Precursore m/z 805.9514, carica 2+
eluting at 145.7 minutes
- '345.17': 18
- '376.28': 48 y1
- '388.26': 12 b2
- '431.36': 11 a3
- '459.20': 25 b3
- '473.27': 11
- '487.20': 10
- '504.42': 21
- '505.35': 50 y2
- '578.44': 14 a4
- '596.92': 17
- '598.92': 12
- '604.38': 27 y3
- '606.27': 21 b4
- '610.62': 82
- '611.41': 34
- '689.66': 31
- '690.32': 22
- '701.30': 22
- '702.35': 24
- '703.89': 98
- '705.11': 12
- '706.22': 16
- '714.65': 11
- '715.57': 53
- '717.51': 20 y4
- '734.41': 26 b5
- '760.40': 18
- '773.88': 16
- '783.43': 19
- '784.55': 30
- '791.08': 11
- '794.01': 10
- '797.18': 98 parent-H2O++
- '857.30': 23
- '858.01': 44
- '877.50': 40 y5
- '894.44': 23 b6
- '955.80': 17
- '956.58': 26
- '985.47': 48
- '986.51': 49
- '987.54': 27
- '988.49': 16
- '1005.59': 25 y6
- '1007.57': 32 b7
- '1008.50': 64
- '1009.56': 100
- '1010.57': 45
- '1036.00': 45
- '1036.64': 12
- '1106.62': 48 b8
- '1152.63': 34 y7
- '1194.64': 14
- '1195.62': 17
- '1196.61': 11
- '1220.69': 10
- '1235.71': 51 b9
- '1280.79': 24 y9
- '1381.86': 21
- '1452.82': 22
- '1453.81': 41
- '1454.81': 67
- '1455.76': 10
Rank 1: [+229.1629]-TGAFQC[+57.0215]LVEK[+229.1629]
Probability correct: 99%
Modifications: a TMT 6/10/11-plex tag on the N-terminus, carbamidomethylation on C6 and a TMT 6/10/11-plex tag on K10 | Elemental formula: C66[13C]8H121N15[15N]2O20S | Precursor mass error: -1.3 ppm | Backbone bonds with an ion: 9 of 9 | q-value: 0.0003 | Observed mass: 1609.888 Da | Termini: one end was not made by the enzyme | Residues whose order the peaks leave open: none

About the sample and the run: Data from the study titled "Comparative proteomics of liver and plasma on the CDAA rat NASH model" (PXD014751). Species: Rattus norvegicus. The sample: strain: Han Wistar (RjHan:WI); time: 12 weeks on diet; diet: CDAA and CSAA animals mixed in one TMT plex. The proteins had been digested by trypsin. Precursors were fragmented using CID; instrument: Orbitrap Fusion Lumos. Fragment m/z values are accurate only to about 0.5.